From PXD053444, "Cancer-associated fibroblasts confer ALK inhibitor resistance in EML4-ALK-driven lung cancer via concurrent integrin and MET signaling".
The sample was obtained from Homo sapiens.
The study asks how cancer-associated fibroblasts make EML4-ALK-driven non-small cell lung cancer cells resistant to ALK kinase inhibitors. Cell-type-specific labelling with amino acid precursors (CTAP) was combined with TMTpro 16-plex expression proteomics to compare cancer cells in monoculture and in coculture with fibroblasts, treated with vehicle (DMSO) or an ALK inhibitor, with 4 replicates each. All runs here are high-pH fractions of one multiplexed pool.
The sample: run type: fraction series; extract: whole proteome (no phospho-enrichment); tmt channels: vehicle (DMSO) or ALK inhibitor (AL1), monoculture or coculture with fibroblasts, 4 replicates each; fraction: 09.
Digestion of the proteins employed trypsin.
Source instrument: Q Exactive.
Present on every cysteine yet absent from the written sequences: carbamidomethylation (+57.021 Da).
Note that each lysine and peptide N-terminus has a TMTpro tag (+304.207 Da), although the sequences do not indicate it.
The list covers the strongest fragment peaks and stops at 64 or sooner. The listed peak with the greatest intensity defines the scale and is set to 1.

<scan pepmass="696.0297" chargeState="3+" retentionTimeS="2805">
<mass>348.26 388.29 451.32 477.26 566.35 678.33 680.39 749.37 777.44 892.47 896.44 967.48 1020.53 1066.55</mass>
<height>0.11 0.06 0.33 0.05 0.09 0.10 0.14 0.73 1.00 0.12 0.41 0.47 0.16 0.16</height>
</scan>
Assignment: GDSGGAFAVQDPNDK (prob. 0.99)
Mods: only the fixed ones; Precursor error: +2.3 ppm; From protein: Complement C1s subcomponent (C1S, P09871); Protein positions: 630-644; Protein's organism: Homo sapiens
Interpreted peaks: 451.32 y1 | 477.26 b2 | 566.35 y2 | 678.33 b5 | 680.39 y3 | 749.37 b6 | 777.44 y4 | 892.47 y5 | 896.44 b7 | 967.48 b8 | 1020.53 y6 | 1066.55 b9